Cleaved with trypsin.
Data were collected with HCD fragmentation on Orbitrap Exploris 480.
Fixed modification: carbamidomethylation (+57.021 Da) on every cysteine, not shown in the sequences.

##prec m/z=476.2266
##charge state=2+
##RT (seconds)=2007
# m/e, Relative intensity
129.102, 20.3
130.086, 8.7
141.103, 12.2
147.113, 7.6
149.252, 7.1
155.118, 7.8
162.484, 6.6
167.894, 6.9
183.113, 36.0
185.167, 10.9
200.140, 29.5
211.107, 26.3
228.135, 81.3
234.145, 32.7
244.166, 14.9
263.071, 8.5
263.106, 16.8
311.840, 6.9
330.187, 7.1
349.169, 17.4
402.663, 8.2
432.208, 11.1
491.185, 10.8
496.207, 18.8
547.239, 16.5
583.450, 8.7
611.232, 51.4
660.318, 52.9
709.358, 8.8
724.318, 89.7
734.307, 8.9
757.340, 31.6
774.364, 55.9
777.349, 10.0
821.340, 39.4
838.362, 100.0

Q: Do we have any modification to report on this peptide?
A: Yes. Modification(s): oxidation on M5.

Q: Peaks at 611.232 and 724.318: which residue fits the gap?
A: For a gap of 113.086, the match is leucine or isoleucine (L/I), with residue mass 113.084.

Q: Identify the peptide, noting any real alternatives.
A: INLDM(+15.99)DSK (99%)

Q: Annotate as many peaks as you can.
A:
- 129.102: y1-H2O
- 130.086: y1-NH3
- 147.113: y1
- 200.140: a2
- 211.107: b2-NH3
- 228.135: b2
- 234.145: y2
- 263.071: internal DM(+15.99)
- 349.169: y3
- 432.208: y4-CH4SO
- 496.207: y4
- 547.239: y5-CH4SO
- 611.232: y5
- 660.318: y6-CH4SO
- 724.318: y6
- 774.364: y7-CH4SO
- 821.340: y7-NH3
- 838.362: y7

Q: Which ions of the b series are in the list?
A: b2.

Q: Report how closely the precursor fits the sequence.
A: Compared with the calculated m/z (476.2262), the error amounts to +0.8 ppm.